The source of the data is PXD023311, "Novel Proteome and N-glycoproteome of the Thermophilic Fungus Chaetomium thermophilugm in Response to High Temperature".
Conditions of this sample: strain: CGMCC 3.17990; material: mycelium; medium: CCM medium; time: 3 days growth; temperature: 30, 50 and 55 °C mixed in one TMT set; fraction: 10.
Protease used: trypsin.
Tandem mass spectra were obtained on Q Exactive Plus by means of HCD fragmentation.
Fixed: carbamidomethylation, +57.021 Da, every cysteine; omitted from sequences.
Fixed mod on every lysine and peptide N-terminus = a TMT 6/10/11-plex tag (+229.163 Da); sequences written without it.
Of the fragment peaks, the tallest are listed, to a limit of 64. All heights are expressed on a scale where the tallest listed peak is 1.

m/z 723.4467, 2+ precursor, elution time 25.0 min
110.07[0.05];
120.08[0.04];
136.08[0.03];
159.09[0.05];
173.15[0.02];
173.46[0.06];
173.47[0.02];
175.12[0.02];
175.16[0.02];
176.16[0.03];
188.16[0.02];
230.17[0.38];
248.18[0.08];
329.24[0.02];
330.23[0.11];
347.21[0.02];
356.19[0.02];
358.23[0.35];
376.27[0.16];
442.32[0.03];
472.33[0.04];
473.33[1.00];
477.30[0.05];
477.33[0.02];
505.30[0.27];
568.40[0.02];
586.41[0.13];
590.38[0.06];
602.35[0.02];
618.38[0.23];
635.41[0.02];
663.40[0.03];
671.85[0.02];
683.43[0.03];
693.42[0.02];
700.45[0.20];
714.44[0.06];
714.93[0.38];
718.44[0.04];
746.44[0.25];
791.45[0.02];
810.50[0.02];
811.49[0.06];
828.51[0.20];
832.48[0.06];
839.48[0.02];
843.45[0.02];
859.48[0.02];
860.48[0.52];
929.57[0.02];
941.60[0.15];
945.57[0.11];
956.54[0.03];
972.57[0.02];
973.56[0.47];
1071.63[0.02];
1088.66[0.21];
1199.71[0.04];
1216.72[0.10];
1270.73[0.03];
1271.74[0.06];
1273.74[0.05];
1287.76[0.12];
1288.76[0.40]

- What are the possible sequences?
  {"QFLQNLPK": "99%"}

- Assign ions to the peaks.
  [(376.27, "y1"), (473.33, "y2"), (586.41, "y3"), (700.45, "y4"), (828.51, "y5"), (941.60, "y6"), (1088.66, "y7"), (358.23, "b1"), (505.30, "b2"), (618.38, "b3"), (746.44, "b4"), (860.48, "b5"), (973.56, "b6"), (568.40, "y3-H2O"), (683.43, "y4-NH3"), (811.49, "y5-NH3"), (1071.63, "y7-NH3"), (843.45, "b5-NH3"), (956.54, "b6-NH3"), (330.23, "a1"), (477.30, "a2"), (590.38, "a3"), (718.44, "a4"), (832.48, "a5"), (945.57, "a6"), (714.44, "precursor-H2O++"), (714.93, "precursor-NH3++"), (356.19, "int LQN"), (120.08, "Imm-F"), (230.17, "cleaved tag")]

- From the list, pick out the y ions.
  y1, y2, y3, y4, y5, y6 and y7.

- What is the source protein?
  Single-stranded DNA-binding protein (CTHT_0025560, G0S604, Chaetomium thermophilum), residues 84 to 91.